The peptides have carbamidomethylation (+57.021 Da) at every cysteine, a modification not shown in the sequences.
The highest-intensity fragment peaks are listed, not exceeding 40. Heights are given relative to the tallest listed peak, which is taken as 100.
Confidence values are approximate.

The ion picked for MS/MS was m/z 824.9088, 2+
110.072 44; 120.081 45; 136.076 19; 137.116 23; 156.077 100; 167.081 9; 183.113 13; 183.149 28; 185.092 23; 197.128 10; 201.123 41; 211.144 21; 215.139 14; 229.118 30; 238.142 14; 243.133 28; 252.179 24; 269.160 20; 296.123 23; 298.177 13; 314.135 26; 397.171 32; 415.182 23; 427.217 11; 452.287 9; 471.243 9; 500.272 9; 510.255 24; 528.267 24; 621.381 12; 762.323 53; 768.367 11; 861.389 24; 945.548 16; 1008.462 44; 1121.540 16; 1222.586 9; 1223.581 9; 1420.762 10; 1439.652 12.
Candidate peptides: {"LPSETIFVGCEFLH": 0.99}
Precursor mass error: +3.9 ppm
Backbone bonds with an ion: 10 of 13
From protein: Gem-associated protein 4 (GEMIN4, P57678)
Observed mass: 1647.803 Da
Residues whose order the peaks leave open: G9-F12
Peak identities: 110.072 immonium H, 120.081 immonium F, 156.077 y1, 167.081 int(PS-H2O), 183.149 a2, 185.092 int(PS), 197.128 int(TI-H2O), 211.144 b2, 215.139 int(TI), 269.160 y2, 296.123 int(PSE-H2O), 298.177 b3, 314.135 int(PSE), 415.182 int(PSET), 427.217 b4, 500.272 a5, 510.255 b5-H2O, 528.267 b5, 762.323 y6, 768.367 y13++, 861.389 y7, 1008.462 y8, 1121.540 y9, 1222.586 y10, 1223.581 y10 13C

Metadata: The origin of the sample is Homo sapiens. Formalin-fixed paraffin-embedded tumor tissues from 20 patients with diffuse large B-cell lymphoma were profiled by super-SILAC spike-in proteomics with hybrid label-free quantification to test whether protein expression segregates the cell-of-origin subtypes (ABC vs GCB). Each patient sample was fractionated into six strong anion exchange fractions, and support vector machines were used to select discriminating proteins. The data were collected using HCD fragmentation.